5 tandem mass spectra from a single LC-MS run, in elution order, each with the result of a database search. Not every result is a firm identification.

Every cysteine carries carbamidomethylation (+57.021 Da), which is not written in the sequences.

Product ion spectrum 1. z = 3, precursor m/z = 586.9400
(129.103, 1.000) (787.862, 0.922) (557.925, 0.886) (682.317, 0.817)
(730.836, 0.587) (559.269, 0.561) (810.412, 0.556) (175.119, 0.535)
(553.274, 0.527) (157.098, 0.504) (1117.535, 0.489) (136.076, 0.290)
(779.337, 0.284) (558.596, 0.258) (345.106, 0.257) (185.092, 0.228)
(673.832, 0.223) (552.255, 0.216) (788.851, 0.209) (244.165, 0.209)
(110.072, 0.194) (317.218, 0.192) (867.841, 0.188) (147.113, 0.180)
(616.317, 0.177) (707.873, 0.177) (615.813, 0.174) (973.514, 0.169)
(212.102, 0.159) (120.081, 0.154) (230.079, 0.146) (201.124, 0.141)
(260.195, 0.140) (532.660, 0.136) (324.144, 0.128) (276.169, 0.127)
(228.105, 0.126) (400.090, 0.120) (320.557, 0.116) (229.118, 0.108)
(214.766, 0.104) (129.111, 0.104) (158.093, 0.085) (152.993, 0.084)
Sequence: SPNDDISGYKENYTR
Reliability: confident, 99%
Other contenders: none in contention
Modified residues: none; Molecular formula: C74H111N21O29; Organism: Homo sapiens; Neutral mass: 1757.798 Da
Explained peaks: 136.076 immonium Y | 157.098 a_2+ | 158.093 y_1-NH3+ | 175.119 y_1+ | 185.092 b_2+ | 201.124 internal-IS | 212.102 internal-PN | 229.118 internal-DI | 230.079 internal-ND | 276.169 y_2+ | 345.106 internal-NDD | 553.274 y_4+ | 557.925 y_14+++ | 559.269 y_9++ | 615.813 y_10++ | 616.317 y_10++ isotope | 682.317 y_5+ | 730.836 y_12++ | 787.862 y_13++ | 810.412 y_6+ | 1117.535 y_9+

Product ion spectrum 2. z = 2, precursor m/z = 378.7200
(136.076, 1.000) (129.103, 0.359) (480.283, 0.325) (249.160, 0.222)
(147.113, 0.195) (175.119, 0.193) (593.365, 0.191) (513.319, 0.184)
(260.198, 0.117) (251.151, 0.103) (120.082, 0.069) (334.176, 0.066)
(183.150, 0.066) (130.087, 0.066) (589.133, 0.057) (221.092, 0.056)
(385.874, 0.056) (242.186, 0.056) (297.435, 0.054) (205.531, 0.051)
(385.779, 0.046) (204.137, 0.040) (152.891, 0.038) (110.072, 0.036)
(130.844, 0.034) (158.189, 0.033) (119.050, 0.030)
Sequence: YLGYIK
Reliability: fairly confident, 95%
Other contenders: none in contention
Modified residues: none; Molecular formula: C38H57N7O9; Neutral mass: 755.425 Da
Explained peaks: 129.103 y_1-H2O+ | 130.087 y_1-NH3+ | 136.076 immonium Y | 147.113 y_1+ | 221.092 internal-GY | 242.186 y_2-H2O+ | 249.160 a_2+ | 260.198 y_2+ | 334.176 b_3+ | 480.283 y_4+ | 593.365 y_5+

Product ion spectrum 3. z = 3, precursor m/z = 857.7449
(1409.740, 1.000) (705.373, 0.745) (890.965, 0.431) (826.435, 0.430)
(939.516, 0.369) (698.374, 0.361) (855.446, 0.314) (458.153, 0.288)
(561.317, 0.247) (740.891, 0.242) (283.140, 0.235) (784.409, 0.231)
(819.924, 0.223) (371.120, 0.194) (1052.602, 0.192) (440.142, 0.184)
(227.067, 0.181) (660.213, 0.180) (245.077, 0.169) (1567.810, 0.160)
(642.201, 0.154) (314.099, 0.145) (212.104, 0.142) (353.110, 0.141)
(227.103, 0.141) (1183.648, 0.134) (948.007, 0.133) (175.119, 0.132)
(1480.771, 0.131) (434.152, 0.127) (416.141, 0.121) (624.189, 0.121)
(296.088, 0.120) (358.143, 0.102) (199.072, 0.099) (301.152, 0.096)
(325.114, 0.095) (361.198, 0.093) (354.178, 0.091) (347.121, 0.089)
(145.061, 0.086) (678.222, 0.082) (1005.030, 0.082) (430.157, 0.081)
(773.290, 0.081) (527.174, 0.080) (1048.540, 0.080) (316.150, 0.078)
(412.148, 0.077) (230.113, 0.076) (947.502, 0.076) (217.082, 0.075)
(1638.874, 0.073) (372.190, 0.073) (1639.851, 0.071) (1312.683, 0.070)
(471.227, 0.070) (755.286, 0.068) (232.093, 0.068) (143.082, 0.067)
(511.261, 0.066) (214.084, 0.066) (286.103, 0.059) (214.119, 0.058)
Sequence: EDSGSSDIAAASAPEMLIQHSLWR
Reliability: confident, 99%
Other contenders: none in contention
Modified residues: none; Molecular formula: C109H171N31O39S; Organism: Homo sapiens; Neutral mass: 2570.213 Da
Explained peaks: 143.082 internal-AA | 145.061 internal-SG | 175.119 y_1+ | 212.104 internal-AAS-H2O | 214.084 internal-SGS-H2O | 214.119 internal-AAA | 217.082 a_2+ | 227.067 b_2-H2O+ | 227.103 internal-PE | 230.113 internal-AAS | 232.093 internal-SGS | 245.077 b_2+ | 301.152 internal-AAAS | 314.099 b_3-H2O+ | 316.150 internal-SDI | 347.121 internal-DSGS | 358.143 internal-PEM | 361.198 y_2+ | 371.120 b_4-H2O+ | 458.153 b_5-H2O+ | 471.227 internal-PEML | 561.317 y_4+ | 660.213 b_7-H2O+ | 678.222 b_7+ | 698.374 y_5+ | 705.373 y_11++ | 740.891 y_12++ | 773.290 b_8-H2O+ | 784.409 y_13++ | 819.924 y_14++ | 826.435 y_6+ | 855.446 y_15++ | 890.965 y_16++ | 939.516 y_7+ | 947.502 y_17++ | 948.007 y_17++ isotope | 1005.030 y_18++ | 1048.540 y_19++ | 1052.602 y_8+ | 1183.648 y_9+ | 1312.683 y_10+ | 1409.740 y_11+ | 1480.771 y_12+ | 1567.810 y_13+

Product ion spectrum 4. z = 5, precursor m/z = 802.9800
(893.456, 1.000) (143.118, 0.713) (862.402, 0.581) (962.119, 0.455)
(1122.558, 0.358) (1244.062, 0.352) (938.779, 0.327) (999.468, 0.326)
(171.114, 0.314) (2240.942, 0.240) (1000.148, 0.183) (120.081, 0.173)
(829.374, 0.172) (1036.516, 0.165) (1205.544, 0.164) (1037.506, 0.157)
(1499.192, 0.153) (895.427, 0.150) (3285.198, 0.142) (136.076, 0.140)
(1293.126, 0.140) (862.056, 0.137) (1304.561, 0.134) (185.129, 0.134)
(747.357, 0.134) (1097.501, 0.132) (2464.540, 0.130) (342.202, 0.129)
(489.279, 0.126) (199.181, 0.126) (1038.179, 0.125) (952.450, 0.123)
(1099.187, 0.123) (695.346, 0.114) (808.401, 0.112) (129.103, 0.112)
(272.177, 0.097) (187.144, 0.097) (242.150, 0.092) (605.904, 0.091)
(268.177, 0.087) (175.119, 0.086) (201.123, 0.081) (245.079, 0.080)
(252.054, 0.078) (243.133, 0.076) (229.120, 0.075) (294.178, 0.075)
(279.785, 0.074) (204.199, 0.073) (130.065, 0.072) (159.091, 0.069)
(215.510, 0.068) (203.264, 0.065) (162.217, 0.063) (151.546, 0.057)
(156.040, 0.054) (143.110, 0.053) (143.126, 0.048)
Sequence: AVDGDEQWILAEVVSYSHATNKYEVDDIDEEGKER picked at isotope +1
Reliability: leaning, 80%
Other contenders: AVDGDEQWILAEVVSYSHATN[Deamidated]KYEVDDIDEEGKER - doubtful, 5%
The 1 Da shift has two readings: isotope or deamidation.
Organism: Homo sapiens; Neutral mass: 4009.864 Da (M+1 peak)
Explained peaks (top candidate): 136.076 immonium Y | 143.118 a_2+ | 159.091 immonium W | 171.114 b_2+ | 175.119 y_1+ | 489.279 y_4+ | 747.357 y_6+ | 862.056 y_22+++ | 862.402 y_7+ | 999.468 y_26+++ | 1099.187 y_28+++ | 1205.544 y_10+

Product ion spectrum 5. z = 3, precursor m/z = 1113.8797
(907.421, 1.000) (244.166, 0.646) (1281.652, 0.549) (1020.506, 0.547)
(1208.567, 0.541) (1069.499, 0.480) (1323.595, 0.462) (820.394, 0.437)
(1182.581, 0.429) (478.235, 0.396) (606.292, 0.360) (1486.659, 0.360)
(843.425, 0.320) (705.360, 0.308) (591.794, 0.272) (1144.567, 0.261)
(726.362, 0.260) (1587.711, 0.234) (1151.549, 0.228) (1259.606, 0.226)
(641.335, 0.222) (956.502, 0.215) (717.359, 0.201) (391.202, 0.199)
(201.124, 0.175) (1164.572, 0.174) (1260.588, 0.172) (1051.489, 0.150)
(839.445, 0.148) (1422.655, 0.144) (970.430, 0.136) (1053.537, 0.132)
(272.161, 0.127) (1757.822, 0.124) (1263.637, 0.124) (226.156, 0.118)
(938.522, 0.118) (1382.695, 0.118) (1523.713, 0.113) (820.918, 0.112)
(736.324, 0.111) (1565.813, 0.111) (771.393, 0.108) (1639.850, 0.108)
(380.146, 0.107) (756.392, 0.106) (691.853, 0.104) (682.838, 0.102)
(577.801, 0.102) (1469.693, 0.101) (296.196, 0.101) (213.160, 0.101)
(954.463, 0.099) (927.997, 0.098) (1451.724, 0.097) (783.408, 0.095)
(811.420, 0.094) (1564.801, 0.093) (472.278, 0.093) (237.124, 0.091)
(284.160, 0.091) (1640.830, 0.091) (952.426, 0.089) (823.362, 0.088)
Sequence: EVDPTGHSFVLVTSLGLTYDGMLSDVQSM[Oxidation]PK
Reliability: confident, 99%
Other contenders: none in contention
Modified residues: oxidation on M29; Molecular formula: C146H231N35O50S2; Organism: Homo sapiens; Neutral mass: 3338.617 Da
Explained peaks: 201.124 a_2+ | 213.160 internal-VL | 226.156 y_2-H2O+ | 244.166 y_2+ | 272.161 internal-GLT | 380.146 internal-TYD | 391.202 y_3+ | 478.235 y_4+ | 591.794 b_11++ | 606.292 y_5+ | 641.335 b_12++ | 691.853 b_13++ | 705.360 y_6+ | 726.362 b_14-H2O++ | 736.324 b_7+ | 756.392 y_7-CH4SO+ | 811.420 b_16-H2O++ | 820.394 y_7+ | 823.362 b_8+ | 843.425 y_8-CH4SO+ | 907.421 y_8+ | 952.426 b_9-H2O+ | 956.502 y_9-CH4SO+ | 970.430 b_9+ | 1020.506 y_9+ | 1051.489 b_10-H2O+ | 1069.499 b_10+ | 1144.567 y_11-CH4SO+ | 1151.549 y_10+ | 1164.572 b_11-H2O+ | 1182.581 b_11+ | 1208.567 y_11+ | 1263.637 b_12-H2O+ | 1281.652 b_12+ | 1323.595 y_12+ | 1382.695 b_13+ | 1422.655 y_13-CH4SO+ | 1451.724 b_14-H2O+ | 1486.659 y_13+ | 1523.713 y_14-CH4SO+ | 1564.801 b_15-H2O+ | 1565.813 b_15-H2O+ isotope | 1587.711 y_14+ | 1639.850 b_16+ | 1757.822 y_16+

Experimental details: Sample from Homo sapiens. Digestion protease: trypsin. The method of fragmentation was HCD.